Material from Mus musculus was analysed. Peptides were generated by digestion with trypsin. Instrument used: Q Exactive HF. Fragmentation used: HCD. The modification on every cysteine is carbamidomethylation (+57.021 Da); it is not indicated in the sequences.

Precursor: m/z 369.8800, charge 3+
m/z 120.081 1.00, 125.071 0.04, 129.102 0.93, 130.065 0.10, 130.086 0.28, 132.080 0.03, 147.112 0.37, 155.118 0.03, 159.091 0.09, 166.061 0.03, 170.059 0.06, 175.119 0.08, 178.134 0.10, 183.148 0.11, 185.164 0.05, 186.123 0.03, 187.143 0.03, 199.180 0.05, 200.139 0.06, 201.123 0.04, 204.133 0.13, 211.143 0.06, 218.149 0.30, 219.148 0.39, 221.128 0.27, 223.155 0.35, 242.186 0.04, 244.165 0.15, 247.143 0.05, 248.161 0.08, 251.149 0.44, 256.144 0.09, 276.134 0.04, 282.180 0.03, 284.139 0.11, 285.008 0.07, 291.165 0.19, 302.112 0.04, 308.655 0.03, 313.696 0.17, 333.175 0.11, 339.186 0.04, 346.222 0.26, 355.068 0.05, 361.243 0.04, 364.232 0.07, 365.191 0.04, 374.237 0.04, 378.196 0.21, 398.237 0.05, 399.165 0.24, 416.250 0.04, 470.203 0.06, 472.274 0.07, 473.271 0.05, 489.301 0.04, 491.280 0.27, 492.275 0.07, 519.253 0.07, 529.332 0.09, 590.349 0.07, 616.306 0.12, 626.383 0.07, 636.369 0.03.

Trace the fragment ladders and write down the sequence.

The precursor ion (m/z 369.8800, charge 3+) has a neutral mass of 1106.618 Da.

y ladder, read from the C-terminal end, beginning with water plus a proton (19.018):
y1 147.112: +128.094 = K
y2 218.149: +71.037 = A
y3 333.175: +115.026 = D
y4 519.253: +186.078 = W
y5 616.306: +97.053 = P
Mass difference, last y ion to MH+: 491.32 = a gap, left open

From the N-terminus, the b series, with one proton (1.007) as its origin:
b2 251.149: +250.142 = possibly H + L/I
b3 364.232: +113.083 = L/I

b 364.232 plus y 616.306 differs from the neutral mass plus two protons by 128.09 = K

The steps fix [250.142]LKPWDAK, where a mass stands for residues that they leave open. L is written for L/I.

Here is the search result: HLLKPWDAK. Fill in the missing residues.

250.142 = HL (calculated 250.143)
Peptide mass: 1106.624 Da (calculated).

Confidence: high
What each peak is: 129.102 y1-H2O | 130.086 y1-NH3 | 147.112 y1 | 159.091 immonium W | 200.139 y2-H2O | 201.123 y2-NH3 | 218.149 y2 | 223.155 a2 | 251.149 b2 | 308.655 y5²⁺ | 333.175 y3 | 346.222 b3-H2O | 364.232 b3 | 399.165 int(PWD) | 470.203 int(PWDA) | 519.253 y4 | 616.306 y5